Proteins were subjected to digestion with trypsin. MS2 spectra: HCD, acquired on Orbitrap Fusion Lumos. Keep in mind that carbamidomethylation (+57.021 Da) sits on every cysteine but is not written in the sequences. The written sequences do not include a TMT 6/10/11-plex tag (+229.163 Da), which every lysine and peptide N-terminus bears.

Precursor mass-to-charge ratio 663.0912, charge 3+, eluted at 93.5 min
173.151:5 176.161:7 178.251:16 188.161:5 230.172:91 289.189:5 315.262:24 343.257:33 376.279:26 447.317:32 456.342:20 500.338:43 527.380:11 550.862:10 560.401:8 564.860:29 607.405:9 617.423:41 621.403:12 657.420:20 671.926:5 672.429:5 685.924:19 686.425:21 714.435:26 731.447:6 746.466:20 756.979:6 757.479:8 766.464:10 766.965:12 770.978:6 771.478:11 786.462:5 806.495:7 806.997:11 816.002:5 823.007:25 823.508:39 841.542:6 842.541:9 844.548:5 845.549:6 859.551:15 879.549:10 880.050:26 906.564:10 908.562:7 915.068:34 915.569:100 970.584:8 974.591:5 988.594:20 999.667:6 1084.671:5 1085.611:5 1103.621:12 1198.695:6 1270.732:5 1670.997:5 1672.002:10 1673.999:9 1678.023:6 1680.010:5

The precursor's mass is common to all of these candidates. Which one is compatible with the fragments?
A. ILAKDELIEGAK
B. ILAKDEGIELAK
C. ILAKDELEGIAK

Candidate C: ILAKDELEGIAK. Matched b and y ions by option: 17 for A, 17 for B and 21 for C.

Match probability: 99%
Ion assignments: 230.172 (cleaved tag), 315.262 (a1), 343.257 (b1), 376.279 (y1), 447.317 (y2), 456.342 (b2), 500.338 (b5 2+), 527.380 (b3), 560.401 (y3), 564.860 (b6 2+), 617.423 (y4), 621.403 (b7 2+), 657.420 (prec-NH3 3+), 685.924 (b8 2+), 686.425 (b8 2+ isotope), 714.435 (b9 2+), 746.466 (y5), 766.464 (y10 2+), 766.965 (y10 2+ isotope), 770.978 (b10 2+), 771.478 (b10 2+ isotope), 806.495 (b11 2+), 806.997 (b11 2+ isotope), 823.007 (y11 2+), 823.508 (y11 2+ isotope), 841.542 (y6-H2O), 859.551 (y6), 970.584 (y7-H2O), 988.594 (y7), 999.667 (b5), 1085.611 (y8-H2O), 1103.621 (y8)